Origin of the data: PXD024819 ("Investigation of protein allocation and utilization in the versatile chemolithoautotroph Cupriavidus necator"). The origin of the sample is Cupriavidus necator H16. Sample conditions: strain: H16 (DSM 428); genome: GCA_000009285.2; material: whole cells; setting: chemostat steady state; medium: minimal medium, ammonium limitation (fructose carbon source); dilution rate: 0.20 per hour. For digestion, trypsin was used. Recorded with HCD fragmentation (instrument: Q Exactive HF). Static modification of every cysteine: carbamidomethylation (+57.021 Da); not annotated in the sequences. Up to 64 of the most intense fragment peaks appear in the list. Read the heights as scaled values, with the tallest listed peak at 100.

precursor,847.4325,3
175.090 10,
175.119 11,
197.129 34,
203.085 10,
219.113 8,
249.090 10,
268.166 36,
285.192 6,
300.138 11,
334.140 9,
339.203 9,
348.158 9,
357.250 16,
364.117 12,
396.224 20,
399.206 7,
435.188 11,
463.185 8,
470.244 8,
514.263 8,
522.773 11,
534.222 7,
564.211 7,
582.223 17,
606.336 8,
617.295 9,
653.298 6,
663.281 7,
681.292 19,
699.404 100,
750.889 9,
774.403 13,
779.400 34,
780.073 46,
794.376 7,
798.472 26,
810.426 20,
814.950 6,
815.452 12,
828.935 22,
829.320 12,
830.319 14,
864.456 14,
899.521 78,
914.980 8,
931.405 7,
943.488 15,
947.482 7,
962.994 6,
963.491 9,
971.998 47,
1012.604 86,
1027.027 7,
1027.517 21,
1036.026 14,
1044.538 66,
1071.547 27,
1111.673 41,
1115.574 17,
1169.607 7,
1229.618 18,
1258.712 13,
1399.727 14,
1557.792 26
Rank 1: AMPVAQGGTAVGTGLNAPHGFAAAFAR, probability 99%
Mods: none; Elemental formula: C112H174N34O32S; Matched intensity: 52%; Bonds covered: 19 of 26; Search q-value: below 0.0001; Taxon: Cupriavidus necator; Order not shown by the fragments: A1-M2, G14-L15, G20-F21, A22-A26
What each peak is: 175.090 is a2; 175.119 is y1; 197.129 is int. PV; 203.085 is b2; 219.113 is int. FA; 268.166 is int. PVA; 300.138 is b3; 396.224 is int. PVAQ; 399.206 is b4; 470.244 is b5; 514.263 is y10-NH3^2; 522.773 is y10^2; 606.336 is y6; 750.889 is y15^2; 779.400 is y16^2; 780.073 is y25^3; 810.426 is y8; 828.935 is y17^2; 864.456 is y18^2; 914.980 is y19^2; 943.488 is y20^2; 947.482 is y9; 962.994 is y21-H2O^2; 963.491 is y21-NH3^2; 971.998 is y21^2; 1027.027 is y22-H2O^2; 1027.517 is y10-NH3; 1036.026 is y22^2; 1044.538 is y10; 1071.547 is y23^2; 1115.574 is y11; 1169.607 is y25^2; 1229.618 is y12; 1399.727 is y14; 1557.792 is y16